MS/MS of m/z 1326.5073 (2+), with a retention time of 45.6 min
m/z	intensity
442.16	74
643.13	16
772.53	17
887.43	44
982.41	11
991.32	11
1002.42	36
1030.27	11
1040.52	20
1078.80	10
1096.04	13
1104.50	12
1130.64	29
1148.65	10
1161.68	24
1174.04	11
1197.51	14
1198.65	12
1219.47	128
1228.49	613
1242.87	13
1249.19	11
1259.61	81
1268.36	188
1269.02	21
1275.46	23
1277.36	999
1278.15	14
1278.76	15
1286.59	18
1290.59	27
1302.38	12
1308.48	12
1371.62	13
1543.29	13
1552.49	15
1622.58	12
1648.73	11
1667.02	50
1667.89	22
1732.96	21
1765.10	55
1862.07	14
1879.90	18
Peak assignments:
mz,ion
442.16,y4
887.43,y8
1002.42,y9 +D
1371.62,b12-H3PO4
1552.49,b13-H3PO4
1277.36,precursor-H3PO4 2+
Sequences that fit:
#1 [Gln->pyro-Glu]-QFSVQAEDERES[Phospho]T[Phospho]DDESNPLGR: confident
Theoretical neutral mass: 2651.0062 Da
Share of listed intensity explained: 42%
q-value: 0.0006
Taxon: Mus musculus
Neutral mass: 2651.000 Da
Order taken from the database: Q1-T13, D15-N18, P19-R22

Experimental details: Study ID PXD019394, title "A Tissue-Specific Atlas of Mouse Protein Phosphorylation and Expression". The sample comes from Mus musculus. Sample conditions: run type: fraction series; material: testis; extract: phosphopeptides, SCX-IMAC enrichment; fraction: 5. The proteins were cleaved with trypsin. Fragmentation by CID; spectra measured on LTQ Orbitrap. Fragment masses are of low resolution, good to about 0.5 m/z.